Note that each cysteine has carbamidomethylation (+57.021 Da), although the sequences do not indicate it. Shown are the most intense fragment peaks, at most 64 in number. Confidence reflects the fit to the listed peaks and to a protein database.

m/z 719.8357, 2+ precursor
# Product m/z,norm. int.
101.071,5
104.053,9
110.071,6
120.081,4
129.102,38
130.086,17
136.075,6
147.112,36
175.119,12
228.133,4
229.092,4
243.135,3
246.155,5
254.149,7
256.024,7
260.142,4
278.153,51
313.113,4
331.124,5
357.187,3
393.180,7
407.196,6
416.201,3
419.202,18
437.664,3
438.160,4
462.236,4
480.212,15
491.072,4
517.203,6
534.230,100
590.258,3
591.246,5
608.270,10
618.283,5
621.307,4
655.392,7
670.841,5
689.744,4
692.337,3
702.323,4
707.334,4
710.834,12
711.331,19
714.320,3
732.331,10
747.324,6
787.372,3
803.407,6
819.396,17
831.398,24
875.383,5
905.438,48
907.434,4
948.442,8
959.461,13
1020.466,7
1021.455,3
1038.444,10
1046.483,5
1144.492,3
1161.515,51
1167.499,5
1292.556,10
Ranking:
1. RFDDPTVQSDMK	confident, 99%
Share of listed intensity explained: 77%
Backbone bonds with an ion: 8 of 11
Protein: Heat shock 70 kDa protein cognate 4 (100120280, A0A7M7GD64)
Measured neutral mass: 1437.657 Da
Order taken from the database: R1-D3, P5-T6
Ion assignments: 147.11 -> y1, 278.15 -> y2, 393.18 -> y3, 480.21 -> y4, 608.27 -> y5, 707.33 -> y6, 905.44 -> y8, 1020.47 -> y9, 419.20 -> b3, 534.23 -> b4, 732.33 -> b6, 831.40 -> b7, 416.20 -> b7++, 959.46 -> b8, 1046.48 -> b9, 1161.52 -> b10, 1292.56 -> b11, 129.10 -> y1-H2O, 130.09 -> y1-NH3, 260.14 -> y2-H2O, 590.26 -> y5-H2O, 591.25 -> y5-NH3, 517.20 -> b4-NH3, 714.32 -> b6-H2O, 407.20 -> b7-H2O++, 1144.49 -> b10-NH3, 803.41 -> a7, 710.83 -> precursor-H2O++, 228.13 -> internal VQ, 313.11 -> internal QSD-H2O, 331.12 -> internal QSD, 101.07 -> Q immonium, 104.05 -> M immonium, 120.08 -> F immonium, 711.33 -> precursor-H2O++ iso1

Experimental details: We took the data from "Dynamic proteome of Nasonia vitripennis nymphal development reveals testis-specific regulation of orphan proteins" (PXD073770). In terms of species, the sample is from Nasonia vitripennis. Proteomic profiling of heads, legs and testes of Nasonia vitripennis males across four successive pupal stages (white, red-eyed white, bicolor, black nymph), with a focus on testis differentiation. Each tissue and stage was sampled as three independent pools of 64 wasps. Protein digestion was performed with trypsin. Instrument | Q Exactive HF.